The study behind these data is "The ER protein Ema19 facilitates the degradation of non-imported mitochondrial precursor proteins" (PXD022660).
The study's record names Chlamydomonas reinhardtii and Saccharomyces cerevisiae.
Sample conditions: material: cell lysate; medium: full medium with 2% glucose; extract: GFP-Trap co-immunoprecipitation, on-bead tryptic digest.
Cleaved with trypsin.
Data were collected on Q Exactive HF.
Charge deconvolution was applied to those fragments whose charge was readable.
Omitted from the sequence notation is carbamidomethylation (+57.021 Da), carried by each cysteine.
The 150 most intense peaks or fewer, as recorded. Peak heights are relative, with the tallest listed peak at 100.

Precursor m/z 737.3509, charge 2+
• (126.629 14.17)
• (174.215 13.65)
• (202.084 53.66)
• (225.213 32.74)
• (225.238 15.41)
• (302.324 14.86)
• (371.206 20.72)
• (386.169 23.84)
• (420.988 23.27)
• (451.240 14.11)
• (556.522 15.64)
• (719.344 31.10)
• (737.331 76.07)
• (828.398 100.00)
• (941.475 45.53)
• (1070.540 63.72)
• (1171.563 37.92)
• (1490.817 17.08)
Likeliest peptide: SNTTEISNQQHSK
Confidence in the match: very strong, 99%
Other possibilities: nothing close
Modifications: none
Molecular formula: C58H96N20O25
Monoisotopic mass: 1472.6855 Da
Matched intensity: 56%
Bonds covered: 6 of 12
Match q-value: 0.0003
From protein: Protein ZDS1 (ZDS1, P50111)
Organism: Saccharomyces cerevisiae
Precursor neutral mass: 1472.687 Da
Residues the ladder does not order: S1-N2, S7-Q10, H11-K13
Marked peaks: 828.40 (y7), 1070.54 (y9), 202.08 (b2), 941.48 (y8), 1171.56 (y10), 386.17 (b4-H2O), 371.21 (y3)